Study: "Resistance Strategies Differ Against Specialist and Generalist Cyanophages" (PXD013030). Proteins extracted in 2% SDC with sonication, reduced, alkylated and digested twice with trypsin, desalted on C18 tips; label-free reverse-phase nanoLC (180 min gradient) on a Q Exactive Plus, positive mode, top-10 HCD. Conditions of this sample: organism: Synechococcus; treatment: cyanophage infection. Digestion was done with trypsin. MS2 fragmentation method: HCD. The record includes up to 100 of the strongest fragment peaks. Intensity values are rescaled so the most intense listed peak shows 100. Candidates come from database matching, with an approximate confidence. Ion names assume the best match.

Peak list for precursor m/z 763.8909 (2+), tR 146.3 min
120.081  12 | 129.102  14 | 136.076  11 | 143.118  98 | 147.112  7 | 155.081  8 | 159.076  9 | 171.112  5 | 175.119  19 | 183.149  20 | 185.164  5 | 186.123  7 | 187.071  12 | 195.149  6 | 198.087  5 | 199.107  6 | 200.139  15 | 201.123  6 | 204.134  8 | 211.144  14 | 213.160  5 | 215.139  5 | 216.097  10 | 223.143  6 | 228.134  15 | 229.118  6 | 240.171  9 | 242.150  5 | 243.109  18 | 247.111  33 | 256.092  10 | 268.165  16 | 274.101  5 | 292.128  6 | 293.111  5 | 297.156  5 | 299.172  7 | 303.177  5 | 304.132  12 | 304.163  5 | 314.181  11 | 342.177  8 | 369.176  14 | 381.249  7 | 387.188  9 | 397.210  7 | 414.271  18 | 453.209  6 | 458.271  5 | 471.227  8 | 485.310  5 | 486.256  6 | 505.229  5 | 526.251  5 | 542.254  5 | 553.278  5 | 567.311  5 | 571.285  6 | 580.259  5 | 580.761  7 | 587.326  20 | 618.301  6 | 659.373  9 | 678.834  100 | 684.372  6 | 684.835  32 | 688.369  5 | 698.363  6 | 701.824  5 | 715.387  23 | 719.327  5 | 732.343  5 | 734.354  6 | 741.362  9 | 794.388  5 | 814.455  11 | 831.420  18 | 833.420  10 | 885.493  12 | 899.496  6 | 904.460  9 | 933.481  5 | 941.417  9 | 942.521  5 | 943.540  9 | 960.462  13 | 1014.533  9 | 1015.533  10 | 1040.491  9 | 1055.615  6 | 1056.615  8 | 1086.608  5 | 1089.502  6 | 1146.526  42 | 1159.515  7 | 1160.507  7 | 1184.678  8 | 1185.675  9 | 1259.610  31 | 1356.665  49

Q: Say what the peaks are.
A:
| m/z | ion |
|---|---|
| 175.12 | y1 |
| 304.16 | y2 |
| 659.37 | y5 |
| 831.42 | y7 |
| 960.46 | y8 |
| 1089.50 | y9 |
| 1146.53 | y10 |
| 1259.61 | y11 |
| 1356.67 | y12 |
| 678.83 | y12++ |
| 171.11 | b1 |
| 268.17 | b2 |
| 381.25 | b3 |
| 567.31 | b5 |
| 143.12 | a1 |
| 240.17 | a2 |
| 397.21 | PLGE internal |
| 526.25 | PLGEE internal |

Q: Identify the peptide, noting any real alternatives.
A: {"[Carbamidomethyl]-IPLGEEGDELIER": "85%"}

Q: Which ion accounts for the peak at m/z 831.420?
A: Peak m/z 831.420 -> y7: the last 7 residues (GDELIER), charge 1+.